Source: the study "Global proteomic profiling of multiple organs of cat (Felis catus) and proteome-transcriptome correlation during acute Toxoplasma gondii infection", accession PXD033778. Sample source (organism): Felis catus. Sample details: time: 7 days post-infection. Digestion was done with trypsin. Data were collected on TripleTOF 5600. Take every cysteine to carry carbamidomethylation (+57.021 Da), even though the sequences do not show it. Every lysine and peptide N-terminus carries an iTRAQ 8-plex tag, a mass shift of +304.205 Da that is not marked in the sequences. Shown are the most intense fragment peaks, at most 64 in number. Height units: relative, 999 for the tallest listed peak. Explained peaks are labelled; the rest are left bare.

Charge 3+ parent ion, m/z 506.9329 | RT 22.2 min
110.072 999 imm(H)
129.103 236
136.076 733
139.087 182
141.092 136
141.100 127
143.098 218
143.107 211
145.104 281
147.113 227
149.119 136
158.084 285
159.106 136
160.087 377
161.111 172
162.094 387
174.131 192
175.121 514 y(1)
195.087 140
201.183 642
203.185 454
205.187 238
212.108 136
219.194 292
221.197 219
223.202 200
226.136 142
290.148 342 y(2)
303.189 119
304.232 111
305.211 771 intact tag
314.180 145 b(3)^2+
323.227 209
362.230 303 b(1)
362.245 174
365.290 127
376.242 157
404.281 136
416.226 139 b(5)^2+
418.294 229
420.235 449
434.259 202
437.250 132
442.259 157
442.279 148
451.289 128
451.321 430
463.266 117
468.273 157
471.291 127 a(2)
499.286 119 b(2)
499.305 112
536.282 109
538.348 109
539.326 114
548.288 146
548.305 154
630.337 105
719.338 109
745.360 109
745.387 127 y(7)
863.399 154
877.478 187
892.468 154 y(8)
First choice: GHQFGIIGDDR
Reliability: 0.98
Also possible: n/a
Mods: only the fixed ones
Chemical formula: C59[13C]7H103N20[15N]O20
Monoisotopic mass: 1517.7893 Da
Error: -8.2 ppm
Cleavages seen: 7 of 10
Protein: FACT complex subunit SSRP1 (TNKS1BP1, A0ABI7YJM3)
Position in protein: 1154-1164
Taxon: Felis catus
Neutral mass: 1517.777 Da
Stretches of unproven order: I6-D9